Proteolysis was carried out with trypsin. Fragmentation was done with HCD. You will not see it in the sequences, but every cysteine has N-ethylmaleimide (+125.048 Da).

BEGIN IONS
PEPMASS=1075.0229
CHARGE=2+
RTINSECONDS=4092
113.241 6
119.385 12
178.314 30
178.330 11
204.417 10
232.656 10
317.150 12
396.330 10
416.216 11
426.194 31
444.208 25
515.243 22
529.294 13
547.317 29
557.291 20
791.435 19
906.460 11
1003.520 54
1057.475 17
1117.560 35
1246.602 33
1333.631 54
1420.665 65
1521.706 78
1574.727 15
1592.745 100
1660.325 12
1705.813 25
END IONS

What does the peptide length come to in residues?
Its length is 21 residues.

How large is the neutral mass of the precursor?
The value is 2148.031 Da, the product of (m/z − 1.00728) and 2.

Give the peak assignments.
416.22 is y4-H2O | 426.19 is b5-H2O | 444.21 is b5 | 529.29 is a6 | 547.32 is y5 | 557.29 is b6 | 791.44 is y7 | 906.46 is y8 | 1003.52 is y9 | 1117.56 is y10 | 1246.60 is y11 | 1333.63 is y12 | 1420.67 is y13 | 1521.71 is y14 | 1574.73 is y15-H2O | 1592.75 is y15 | 1705.81 is y16

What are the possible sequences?
GDVTAIATSSENPDMILTASR
Estimated confidence: confident, 99%
Competing matches: none found

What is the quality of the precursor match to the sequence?
Taking 1075.0257 as the calculated m/z, the error equals -2.6 ppm.

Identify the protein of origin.
RHTO0S09e03620g1_1 (RHTO0S_09e03620g, A0A061BBT9, Rhodotorula toruloides), residues 16 to 36 (shared; other genes: 3).